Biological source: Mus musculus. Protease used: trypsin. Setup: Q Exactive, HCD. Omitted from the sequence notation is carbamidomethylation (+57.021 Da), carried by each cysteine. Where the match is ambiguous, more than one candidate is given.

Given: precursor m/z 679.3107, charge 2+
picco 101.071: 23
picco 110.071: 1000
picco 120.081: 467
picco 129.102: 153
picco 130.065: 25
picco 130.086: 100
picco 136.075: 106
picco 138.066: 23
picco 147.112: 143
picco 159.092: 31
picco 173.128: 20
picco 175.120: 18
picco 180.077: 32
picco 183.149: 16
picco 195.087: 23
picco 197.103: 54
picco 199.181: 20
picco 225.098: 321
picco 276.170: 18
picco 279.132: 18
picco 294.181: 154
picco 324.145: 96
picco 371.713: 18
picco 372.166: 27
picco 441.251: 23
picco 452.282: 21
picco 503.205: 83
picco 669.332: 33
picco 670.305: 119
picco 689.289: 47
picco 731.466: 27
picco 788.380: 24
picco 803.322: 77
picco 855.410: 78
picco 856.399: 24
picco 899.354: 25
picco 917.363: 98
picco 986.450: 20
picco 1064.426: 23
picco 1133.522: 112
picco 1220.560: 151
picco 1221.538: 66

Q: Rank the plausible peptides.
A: HSFMWNNFFK, confident, 99%

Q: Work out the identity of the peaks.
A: 147.11 (y1) | 294.18 (y2) | 441.25 (y3) | 669.33 (y5) | 855.41 (y6) | 986.45 (y7) | 1133.52 (y8) | 1220.56 (y9) | 225.10 (b2) | 372.17 (b3) | 503.21 (b4) | 689.29 (b5) | 803.32 (b6) | 917.36 (b7) | 1064.43 (b8) | 129.10 (y1-H2O) | 130.09 (y1-NH3) | 276.17 (y2-H2O) | 899.35 (b7-H2O) | 197.10 (a2) | 670.31 (precursor-H2O 2+) | 110.07 (imm H) | 120.08 (imm F) | 159.09 (imm W)

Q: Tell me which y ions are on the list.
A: y1, y2, y3, y5, y6, y7, y8 and y9.